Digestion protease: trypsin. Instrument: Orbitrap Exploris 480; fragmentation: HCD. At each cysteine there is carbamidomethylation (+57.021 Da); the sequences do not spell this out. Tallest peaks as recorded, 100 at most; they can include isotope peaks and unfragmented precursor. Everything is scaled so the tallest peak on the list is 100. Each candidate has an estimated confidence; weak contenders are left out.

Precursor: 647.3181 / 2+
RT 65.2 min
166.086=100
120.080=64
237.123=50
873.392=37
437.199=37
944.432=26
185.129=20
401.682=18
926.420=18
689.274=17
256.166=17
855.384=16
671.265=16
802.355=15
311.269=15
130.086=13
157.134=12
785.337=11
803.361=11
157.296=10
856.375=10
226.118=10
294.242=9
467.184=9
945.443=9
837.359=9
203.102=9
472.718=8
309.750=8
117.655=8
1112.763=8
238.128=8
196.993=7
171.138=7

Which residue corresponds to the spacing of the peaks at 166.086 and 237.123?
Observed 71.037, residue mass 71.037, matched to alanine (A).

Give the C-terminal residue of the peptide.
Phenylalanine, written F.

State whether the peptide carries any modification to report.
Nope.

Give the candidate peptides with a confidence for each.
TTGNEDAIAALAF
Estimated probability: 99%

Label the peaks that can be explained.
120.080: F immonium | 157.134: internal AI-CO | 166.086: y1 | 185.129: internal AI | 203.102: b2 | 237.123: y2 | 238.128: y2+i | 256.166: internal AIA | 671.265: b7-H2O | 689.274: b7 | 785.337: b8-NH3 | 802.355: b8 | 803.361: b8+i | 855.384: b9-H2O | 873.392: b9 | 926.420: b10-H2O | 944.432: b10 | 945.443: b10+i

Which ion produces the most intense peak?
The identity of the m/z 166.086 peak is y1: the last residue (F), charge 1+.

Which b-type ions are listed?
b2, b7, b8, b9 and b10.

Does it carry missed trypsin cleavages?
No site was missed.

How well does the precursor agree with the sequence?
Error -2.5 ppm vs. calculated m/z 647.3197.